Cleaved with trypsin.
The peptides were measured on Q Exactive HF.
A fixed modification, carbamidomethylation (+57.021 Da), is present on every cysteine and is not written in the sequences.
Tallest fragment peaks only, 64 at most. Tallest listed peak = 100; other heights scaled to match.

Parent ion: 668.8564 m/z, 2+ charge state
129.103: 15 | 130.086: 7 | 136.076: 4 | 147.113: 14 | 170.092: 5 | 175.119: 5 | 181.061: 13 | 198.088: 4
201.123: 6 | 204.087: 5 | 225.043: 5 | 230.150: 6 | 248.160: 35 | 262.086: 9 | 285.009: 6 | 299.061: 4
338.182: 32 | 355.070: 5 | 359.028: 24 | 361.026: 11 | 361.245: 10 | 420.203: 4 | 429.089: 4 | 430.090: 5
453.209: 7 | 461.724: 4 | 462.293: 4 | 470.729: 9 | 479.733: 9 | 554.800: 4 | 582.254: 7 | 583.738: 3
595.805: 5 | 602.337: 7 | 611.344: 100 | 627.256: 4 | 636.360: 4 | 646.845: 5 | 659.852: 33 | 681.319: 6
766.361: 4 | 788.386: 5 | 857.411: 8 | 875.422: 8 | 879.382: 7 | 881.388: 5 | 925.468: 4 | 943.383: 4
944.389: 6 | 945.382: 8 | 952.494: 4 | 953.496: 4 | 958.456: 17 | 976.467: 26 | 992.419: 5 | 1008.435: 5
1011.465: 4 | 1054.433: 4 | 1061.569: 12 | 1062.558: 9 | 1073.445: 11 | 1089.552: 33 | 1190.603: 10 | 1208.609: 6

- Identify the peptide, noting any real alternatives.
  DLRASASSSTLTK
Confidence in the match: firm

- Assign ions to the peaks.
  129.103 y(1)-H2O; 130.086 y(1)-NH3; 147.113 y(1); 201.123 a(2); 230.150 y(2)-H2O; 248.160 y(2); 361.245 y(3); 462.293 y(4); 479.733 b(10)-H2O++; 554.800 y(11)++; 595.805 b(12)++; 602.337 y(12)-H2O++; 611.344 y(12)++; 636.360 y(6); 659.852 p-H2O++; 788.386 b(8); 857.411 b(9)-H2O; 875.422 b(9); 952.494 y(10); 953.496 y(10) isotope; 958.456 b(10)-H2O; 976.467 b(10); 1089.552 b(11); 1190.603 b(12)

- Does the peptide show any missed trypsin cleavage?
  It contains 1, located after R3.

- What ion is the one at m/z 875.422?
  The ion observed at m/z 875.422 is b(9). It represents the first 9 residues (DLRASASSS), charge 1+.